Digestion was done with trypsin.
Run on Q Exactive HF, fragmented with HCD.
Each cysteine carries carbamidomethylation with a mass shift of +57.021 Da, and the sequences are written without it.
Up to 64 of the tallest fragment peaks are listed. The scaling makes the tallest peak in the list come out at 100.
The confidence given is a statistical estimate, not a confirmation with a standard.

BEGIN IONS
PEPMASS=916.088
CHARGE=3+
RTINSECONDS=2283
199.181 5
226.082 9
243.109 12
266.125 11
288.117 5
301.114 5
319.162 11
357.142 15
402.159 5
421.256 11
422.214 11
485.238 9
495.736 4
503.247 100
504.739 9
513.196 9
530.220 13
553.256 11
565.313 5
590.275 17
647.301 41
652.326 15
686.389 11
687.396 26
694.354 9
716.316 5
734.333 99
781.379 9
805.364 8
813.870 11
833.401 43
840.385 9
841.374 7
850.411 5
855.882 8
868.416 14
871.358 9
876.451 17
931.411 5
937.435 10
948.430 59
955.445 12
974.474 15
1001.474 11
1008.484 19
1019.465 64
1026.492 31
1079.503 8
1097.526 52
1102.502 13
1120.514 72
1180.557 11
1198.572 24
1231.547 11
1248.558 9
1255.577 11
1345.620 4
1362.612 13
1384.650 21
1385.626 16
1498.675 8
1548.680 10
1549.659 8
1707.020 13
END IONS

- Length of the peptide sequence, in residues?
  29 residues.

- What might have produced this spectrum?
  LLGHGSESSSAATGENQTADVSGSPSGDK (confident, 99%)

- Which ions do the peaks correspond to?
  * 199.181 = a2
* 243.109 = internal NQ
* 288.117 = internal TGE
* 301.114 = internal GEN
* 319.162 = y3
* 357.142 = internal PSGD
* 402.159 = internal TGEN
* 421.256 = b4
* 485.238 = y5-H2O
* 503.247 = y5
* 504.739 = b11-H2O^2+
* 565.313 = b6
* 590.275 = y6
* 647.301 = y7
* 694.354 = b7
* 716.316 = y8-H2O
* 734.333 = y8
* 781.379 = b8
* 805.364 = b17-NH3^2+
* 813.870 = b17^2+
* 833.401 = y9
* 850.411 = b9-H2O
* 855.882 = b18-NH3^2+
* 868.416 = b9
* 931.411 = y10-NH3
* 937.435 = b10-H2O
* 948.430 = y10
* 955.445 = b10
* 1008.484 = b11-H2O
* 1019.465 = y11
* 1026.492 = b11
* 1079.503 = b12-H2O
* 1097.526 = b12
* 1102.502 = y12-H2O
* 1120.514 = y12
* 1180.557 = b13-H2O
* 1198.572 = b13
* 1231.547 = y13-NH3
* 1248.558 = y13
* 1362.612 = y14
* 1384.650 = b15
* 1498.675 = b16
* 1548.680 = y16

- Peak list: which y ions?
  y3, y5, y6, y7, y8, y9, y10, y11, y12, y13, y14 and y16.

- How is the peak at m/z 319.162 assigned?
  Ion: y3. m/z: 319.162. Corresponds to the last 3 residues (GDK), charge 1+.

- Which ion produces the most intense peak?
  m/z 503.247 represents y5, namely the last 5 residues (PSGDK), charge 1+.